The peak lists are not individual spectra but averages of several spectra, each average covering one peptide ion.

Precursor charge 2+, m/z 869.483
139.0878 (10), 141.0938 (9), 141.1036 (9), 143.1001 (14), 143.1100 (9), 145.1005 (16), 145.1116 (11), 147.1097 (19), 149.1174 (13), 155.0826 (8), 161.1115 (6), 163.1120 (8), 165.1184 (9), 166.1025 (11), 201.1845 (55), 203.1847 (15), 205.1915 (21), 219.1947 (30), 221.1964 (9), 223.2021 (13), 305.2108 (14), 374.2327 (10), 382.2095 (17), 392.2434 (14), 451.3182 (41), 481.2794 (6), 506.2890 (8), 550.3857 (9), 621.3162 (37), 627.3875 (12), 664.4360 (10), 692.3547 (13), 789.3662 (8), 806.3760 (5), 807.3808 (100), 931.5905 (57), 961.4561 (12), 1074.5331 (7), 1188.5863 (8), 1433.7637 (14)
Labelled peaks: b5 = 807.3808 | y6 = 931.5905 | y1 = 451.3182 | b3 = 621.3162 | internal PGLN = 382.2095 | b1 = 392.2434 | cleaved tag = 305.2108 | b4 = 692.3547 | b7 = 961.4561 | y3 = 664.4360 | y2 = 550.3857 | b9 = 1188.5863 | b2 = 506.2890 | b5-H2O = 789.3662 | internal PG = 155.0826 | b8 = 1074.5331 | internal PGLNV = 481.2794
Match: (itraq8)-SNDADPGLNVK(itraq8) - very strong
Mods: an iTRAQ 8-plex tag on the N-terminus and an iTRAQ 8-plex tag on K11 | Calculated mass: 1736.9518 Da | Intensity explained: 53% | Protein: Phosphoribosylformylglycinamidine synthase (purL, P15254) | Location: 1010-1020

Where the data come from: Species: Escherichia coli. Ions fragmented via HCD.